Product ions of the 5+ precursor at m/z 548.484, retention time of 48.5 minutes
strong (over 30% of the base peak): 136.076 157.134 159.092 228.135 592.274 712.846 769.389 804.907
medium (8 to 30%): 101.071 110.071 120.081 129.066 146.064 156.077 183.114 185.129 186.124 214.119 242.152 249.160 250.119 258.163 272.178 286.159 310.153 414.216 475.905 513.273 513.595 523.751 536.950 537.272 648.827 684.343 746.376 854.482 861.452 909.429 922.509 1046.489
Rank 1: GAVWLNVNYLALGALHHYGHLEGPH
Probability: 99%
Molecular formula: C128H184N36O32 | Share of listed intensity explained: 80% | Backbone bonds with an ion: 15 of 24 | Order taken from the database: G1-A2, L5-Y9, G19-E22, G23-P24
Peaks accounted for:
m/z 101.071: a2
m/z 110.071: Imm-H
m/z 129.066: b2
m/z 136.076: Imm-Y
m/z 156.077: y1
m/z 157.134: int LA-CO
m/z 159.092: Imm-W
m/z 185.129: int LA
m/z 186.124: int NV-CO
m/z 214.119: int NV
m/z 228.135: b3
m/z 242.152: int ALG
m/z 258.163: int VW-CO
m/z 286.159: int VW
m/z 310.153: y3
m/z 414.216: b4
m/z 523.751: y9²⁺
m/z 536.950: y15³⁺
m/z 592.274: y10²⁺
m/z 648.827: y11²⁺
m/z 684.343: y12²⁺
m/z 712.846: y13²⁺
m/z 746.376: y7
m/z 769.389: y14²⁺
m/z 804.907: y15²⁺
m/z 861.452: y16²⁺
m/z 909.429: y8
m/z 1046.489: y9

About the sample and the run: The biological source of the sample is Homo sapiens. Fragmentation mode: HCD.